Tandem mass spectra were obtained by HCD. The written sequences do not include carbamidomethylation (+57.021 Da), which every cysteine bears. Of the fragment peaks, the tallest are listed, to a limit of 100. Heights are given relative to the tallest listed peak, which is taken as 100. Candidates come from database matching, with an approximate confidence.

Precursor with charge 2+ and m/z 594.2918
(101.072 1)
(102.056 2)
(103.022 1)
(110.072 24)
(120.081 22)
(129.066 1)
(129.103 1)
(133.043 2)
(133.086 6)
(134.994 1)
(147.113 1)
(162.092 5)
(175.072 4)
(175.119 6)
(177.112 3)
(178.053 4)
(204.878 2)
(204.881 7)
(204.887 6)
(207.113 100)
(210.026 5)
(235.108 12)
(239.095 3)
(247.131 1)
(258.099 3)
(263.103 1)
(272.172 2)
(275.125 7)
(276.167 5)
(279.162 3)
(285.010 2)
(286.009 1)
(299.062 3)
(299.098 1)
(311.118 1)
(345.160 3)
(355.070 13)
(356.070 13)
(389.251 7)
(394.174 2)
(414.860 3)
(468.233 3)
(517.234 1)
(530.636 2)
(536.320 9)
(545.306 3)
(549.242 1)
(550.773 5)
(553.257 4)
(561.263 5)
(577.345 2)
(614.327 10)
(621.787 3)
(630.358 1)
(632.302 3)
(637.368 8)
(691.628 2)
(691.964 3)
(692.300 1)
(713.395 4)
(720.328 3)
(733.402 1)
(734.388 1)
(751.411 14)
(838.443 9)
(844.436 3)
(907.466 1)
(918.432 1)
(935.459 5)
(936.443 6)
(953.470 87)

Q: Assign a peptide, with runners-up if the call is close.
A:
1) SFN[+0.9840]SNTFLTR [99%]

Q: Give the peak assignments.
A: immonium F at 120.081, y_1+ at 175.119, a_2+ at 207.113, b_2+ at 235.108, int FN[+0.9840] at 263.103, y_2+ at 276.167, y_3+ at 389.251, y_8-H2O++ at 468.233, y_4+ at 536.320, y_9++ at 550.773, y_5+ at 637.368, y_6-H2O+ at 733.402, y_6-NH3+ at 734.388, y_6+ at 751.411, y_7+ at 838.443, y_8-H2O+ at 935.459, y_8-NH3+ at 936.443, y_8+ at 953.470

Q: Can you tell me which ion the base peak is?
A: m/z 207.113 represents a_2+, namely the first 2 residues (SF), charge 1+, minus CO.